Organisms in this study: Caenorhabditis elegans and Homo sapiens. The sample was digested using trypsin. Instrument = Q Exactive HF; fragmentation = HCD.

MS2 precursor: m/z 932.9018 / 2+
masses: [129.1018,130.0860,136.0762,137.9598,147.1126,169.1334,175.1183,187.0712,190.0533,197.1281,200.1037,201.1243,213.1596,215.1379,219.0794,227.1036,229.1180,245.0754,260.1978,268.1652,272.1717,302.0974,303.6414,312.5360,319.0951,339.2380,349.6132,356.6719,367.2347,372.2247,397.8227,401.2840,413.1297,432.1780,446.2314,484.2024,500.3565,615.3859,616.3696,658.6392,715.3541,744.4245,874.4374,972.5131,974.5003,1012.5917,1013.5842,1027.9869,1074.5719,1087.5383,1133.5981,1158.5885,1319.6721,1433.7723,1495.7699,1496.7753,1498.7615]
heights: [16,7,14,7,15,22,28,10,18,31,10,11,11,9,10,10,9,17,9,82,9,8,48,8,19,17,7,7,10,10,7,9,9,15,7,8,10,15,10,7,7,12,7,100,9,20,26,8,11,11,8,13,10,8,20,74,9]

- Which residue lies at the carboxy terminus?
  R, that is, arginine.

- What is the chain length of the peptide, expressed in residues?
  Peptide length = 16 residues.

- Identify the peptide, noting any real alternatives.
  - GEDEEM[Oxidation]ADPMEDVIIR 0.99

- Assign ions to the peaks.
  175.1183 -> y1; 187.0712 -> b2; 302.0974 -> b3; 401.2840 -> y3; 413.1297 -> b4-H2O; 500.3565 -> y4; 615.3859 -> y5; 744.4245 -> y6; 972.5131 -> y8; 1087.5383 -> y9; 1158.5885 -> y10

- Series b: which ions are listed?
  b2 and b3.

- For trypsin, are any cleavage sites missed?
  No missed sites.

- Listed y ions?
  y1, y3, y4, y5, y6, y8, y9 and y10.